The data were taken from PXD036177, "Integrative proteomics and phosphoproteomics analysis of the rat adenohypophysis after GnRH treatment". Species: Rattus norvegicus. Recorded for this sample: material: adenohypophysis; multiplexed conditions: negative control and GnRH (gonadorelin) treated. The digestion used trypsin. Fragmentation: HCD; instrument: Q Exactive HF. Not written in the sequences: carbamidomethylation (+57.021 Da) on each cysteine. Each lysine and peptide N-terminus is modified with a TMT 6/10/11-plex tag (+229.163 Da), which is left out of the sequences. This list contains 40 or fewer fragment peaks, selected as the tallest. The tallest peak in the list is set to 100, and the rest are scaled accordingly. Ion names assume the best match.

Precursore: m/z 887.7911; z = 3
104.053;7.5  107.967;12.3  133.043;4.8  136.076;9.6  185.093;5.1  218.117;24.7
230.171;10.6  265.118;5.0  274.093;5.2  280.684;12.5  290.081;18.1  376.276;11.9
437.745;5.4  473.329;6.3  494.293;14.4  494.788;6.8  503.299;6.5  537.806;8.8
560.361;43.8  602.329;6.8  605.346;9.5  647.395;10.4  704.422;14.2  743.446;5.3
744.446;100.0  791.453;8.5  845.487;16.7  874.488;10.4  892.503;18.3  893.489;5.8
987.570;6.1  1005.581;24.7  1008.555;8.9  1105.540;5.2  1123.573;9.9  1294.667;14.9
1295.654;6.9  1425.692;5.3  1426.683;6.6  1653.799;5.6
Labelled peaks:
376.276 y1
560.361 y3
280.684 y3^2
647.395 y4
744.446 y5
845.487 y6
1008.555 y7
1123.573 y8
605.346 b3
704.422 b4
791.453 b5
892.503 b6
1005.581 b7
1294.667 b9
1425.692 b10
1653.799 b12
874.488 b6-H2O
987.570 b7-H2O
185.093 internal PS
265.118 internal YT
290.081 internal CE
104.053 Imm-M
133.043 Imm-C(cam)
136.076 Imm-Y
230.171 whole tag
1426.683 b10 iso1
Plausible peptides: {"FIDVSTLCEMLDYTPSPSK": "99%"}
Modifications: only the fixed ones
Calculated monoisotopic mass: 2660.3483 Da
Bonds covered: 14 of 18
Precursor neutral mass: 2660.351 Da